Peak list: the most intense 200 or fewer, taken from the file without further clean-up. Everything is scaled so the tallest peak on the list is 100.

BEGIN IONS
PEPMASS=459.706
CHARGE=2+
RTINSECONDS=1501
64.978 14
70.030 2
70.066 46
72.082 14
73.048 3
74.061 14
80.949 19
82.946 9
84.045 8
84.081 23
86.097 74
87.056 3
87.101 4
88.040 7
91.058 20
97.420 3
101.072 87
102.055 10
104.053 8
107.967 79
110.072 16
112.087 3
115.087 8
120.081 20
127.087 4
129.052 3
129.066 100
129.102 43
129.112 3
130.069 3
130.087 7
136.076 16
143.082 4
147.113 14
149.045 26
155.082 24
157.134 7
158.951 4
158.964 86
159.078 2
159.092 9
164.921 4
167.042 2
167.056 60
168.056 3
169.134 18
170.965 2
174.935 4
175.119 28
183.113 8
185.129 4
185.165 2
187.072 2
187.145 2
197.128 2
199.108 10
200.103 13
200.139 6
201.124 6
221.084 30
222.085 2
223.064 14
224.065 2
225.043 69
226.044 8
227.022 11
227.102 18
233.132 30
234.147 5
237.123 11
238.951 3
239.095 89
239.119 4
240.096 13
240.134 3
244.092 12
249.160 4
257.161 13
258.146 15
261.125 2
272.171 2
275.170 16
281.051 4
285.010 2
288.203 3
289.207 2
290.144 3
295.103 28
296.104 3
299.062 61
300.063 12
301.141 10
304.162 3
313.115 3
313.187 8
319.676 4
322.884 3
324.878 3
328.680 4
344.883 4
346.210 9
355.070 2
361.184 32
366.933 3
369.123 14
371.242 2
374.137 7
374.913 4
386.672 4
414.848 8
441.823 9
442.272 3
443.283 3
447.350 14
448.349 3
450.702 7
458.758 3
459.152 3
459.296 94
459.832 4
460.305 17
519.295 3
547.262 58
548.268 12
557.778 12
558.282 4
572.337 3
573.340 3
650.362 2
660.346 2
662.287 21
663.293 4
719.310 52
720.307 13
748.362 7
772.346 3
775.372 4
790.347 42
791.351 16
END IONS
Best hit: GAAGDWGER
P(correct): 99%
PTMs: none; Theoretical neutral mass: 917.3991 Da; Matched intensity: 26%; Source protein: Nucleolar and coiled-body phosphoprotein 1 (NOLC1, Q14978); Location: 649-657; Protein's organism: Homo sapiens; Residues whose order the peaks leave open: G1-A2
Fragment annotation: 84.045 = Imm-E-H2O, 88.040 = Imm-D, 101.072 = a2, 102.055 = Imm-E, 112.087 = Imm-R-NH3, 129.066 = b2, 130.069 = b2 isotope, 159.092 = Imm-W, 175.119 = y1, 200.103 = b3, 244.092 = int AGD, 304.162 = y2, 361.184 = y3, 386.672 = y7-H2O^2, 450.702 = parent-H2O^2, 547.262 = y4, 548.268 = y4 isotope, 662.287 = y5, 663.293 = y5 isotope, 719.310 = y6, 720.307 = y6 isotope, 790.347 = y7, 791.351 = y7 isotope

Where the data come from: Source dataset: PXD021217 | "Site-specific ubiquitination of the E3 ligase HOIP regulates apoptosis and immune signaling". Biological source: Homo sapiens. Recorded for this sample: strain: HEK293T; material: cells; extract: GST-linear TUBE pulldown, in-gel tryptic digest. Enzyme: trypsin. For these measurements the instrument was Q Exactive and fragmentation was done by HCD.